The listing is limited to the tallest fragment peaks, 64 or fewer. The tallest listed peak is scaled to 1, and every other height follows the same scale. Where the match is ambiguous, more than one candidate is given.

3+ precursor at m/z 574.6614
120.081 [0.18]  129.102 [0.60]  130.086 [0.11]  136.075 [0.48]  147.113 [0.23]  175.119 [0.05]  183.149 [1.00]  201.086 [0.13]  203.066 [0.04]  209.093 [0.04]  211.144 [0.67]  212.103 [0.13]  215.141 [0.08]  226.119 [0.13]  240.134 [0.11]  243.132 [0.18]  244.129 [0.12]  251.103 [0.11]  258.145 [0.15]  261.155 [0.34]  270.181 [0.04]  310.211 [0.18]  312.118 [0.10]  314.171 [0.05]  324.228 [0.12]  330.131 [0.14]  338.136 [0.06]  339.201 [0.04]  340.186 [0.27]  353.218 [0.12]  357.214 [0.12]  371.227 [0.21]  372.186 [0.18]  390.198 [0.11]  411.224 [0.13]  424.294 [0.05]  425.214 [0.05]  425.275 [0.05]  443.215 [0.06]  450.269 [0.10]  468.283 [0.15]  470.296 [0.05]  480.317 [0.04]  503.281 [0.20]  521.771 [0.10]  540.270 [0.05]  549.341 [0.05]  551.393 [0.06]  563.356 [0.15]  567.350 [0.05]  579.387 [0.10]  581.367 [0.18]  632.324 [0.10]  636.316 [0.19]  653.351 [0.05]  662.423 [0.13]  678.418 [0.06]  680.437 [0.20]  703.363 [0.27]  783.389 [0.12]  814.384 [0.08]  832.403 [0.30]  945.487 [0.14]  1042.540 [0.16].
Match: EKLPLVPLEAELENK (99%)
Molecular formula: C78H132N18O25
Precursor mass error: +0.7 ppm
Cleavages seen: 13 of 14
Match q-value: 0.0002
From protein: Polyribonucleotide nucleotidyltransferase (pnp, Q73NW1)
Protein positions: 227-241
Species: Treponema denticola
Observed mass: 1720.962 Da
Order not fixed by the main ion series: E1-K2
Identified fragments: 147.113 y1; 261.155 y2; 390.198 y3; 503.281 y4; 632.324 y5; 703.363 y6; 832.403 y7; 945.487 y8; 1042.540 y9; 521.771 y9^2; 258.145 b2; 371.227 b3; 468.283 b4; 581.367 b5; 680.437 b6; 129.102 y1-H2O; 130.086 y1-NH3; 244.129 y2-NH3; 372.186 y3-H2O; 240.134 b2-H2O; 353.218 b3-H2O; 450.269 b4-H2O; 563.356 b5-H2O; 662.423 b6-H2O; 310.211 internal PLV; 312.118 internal EAE-H2O; 314.171 internal LEA; 324.228 internal LPL; 330.131 internal EAE; 340.186 internal PLE; 411.224 internal PLEA; 443.215 internal LEAE; 653.351 internal PLEAEL

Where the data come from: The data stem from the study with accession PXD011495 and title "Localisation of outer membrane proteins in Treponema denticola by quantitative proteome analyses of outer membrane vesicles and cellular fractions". The sample is from Treponema denticola ATCC 35405. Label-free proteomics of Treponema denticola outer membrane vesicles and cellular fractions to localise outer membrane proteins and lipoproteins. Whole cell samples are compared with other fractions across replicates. Recorded for this sample: strain: ATCC 35405. Proteolysis: trypsin. Source instrument: Q Exactive.